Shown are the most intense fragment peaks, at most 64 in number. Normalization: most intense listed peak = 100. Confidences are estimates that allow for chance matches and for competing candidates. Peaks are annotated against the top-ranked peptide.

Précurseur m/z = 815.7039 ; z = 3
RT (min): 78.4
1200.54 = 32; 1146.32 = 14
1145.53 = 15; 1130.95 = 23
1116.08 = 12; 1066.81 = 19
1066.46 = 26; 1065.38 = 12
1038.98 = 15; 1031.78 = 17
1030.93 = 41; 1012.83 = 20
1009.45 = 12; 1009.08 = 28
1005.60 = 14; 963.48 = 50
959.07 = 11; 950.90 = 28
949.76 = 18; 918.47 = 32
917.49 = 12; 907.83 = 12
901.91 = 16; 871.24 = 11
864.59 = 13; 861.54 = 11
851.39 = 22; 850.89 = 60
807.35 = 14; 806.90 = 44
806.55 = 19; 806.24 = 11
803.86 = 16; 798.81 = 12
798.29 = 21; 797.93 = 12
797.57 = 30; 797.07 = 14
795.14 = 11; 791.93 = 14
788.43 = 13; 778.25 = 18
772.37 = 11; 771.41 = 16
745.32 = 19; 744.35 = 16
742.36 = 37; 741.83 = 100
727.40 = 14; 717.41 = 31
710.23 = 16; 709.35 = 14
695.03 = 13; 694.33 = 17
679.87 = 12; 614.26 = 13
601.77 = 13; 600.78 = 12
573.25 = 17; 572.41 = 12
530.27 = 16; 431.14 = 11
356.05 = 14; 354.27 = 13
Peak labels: y10 (1200.54), y13 2+ +PAN (741.83), y15 2+ +AM(ox) (850.89), y17 2+ +SI (950.90), y18 2+ +C(cam) (1030.93), y19 2+ +A (1066.46), y20 2+ +E (1130.95), b7 (745.32), b9 +AM(ox) (963.48), b7-H2O (727.40), b8-H2O (798.29), b6-H2O or b12-H2O 2+ (614.26)
Rank 1: IAEAC(cam)SIAM(ox)PANPAHFNMDNVR
Assignment confidence: probable
Modified residues: carbamidomethylation on C5 and oxidation on M9; Molecular formula: C102H161N31O33S3; Error: -5.6 ppm; Bond coverage: 7 of 21; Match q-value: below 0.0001

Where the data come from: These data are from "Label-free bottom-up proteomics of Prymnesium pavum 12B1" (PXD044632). Taxon: Prymnesium parvum. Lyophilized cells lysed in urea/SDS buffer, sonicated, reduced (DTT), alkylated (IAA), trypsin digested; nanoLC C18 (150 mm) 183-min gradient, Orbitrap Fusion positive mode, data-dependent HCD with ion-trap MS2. Sample details: strain: 12B1; material: lyophilized cell pellet; extract: tryptic peptides (urea/SDS lysate). Proteolysis was carried out with trypsin. Spectra from Orbitrap Fusion, fragmentation method CID. Fragment m/z values are accurate only to about 0.5.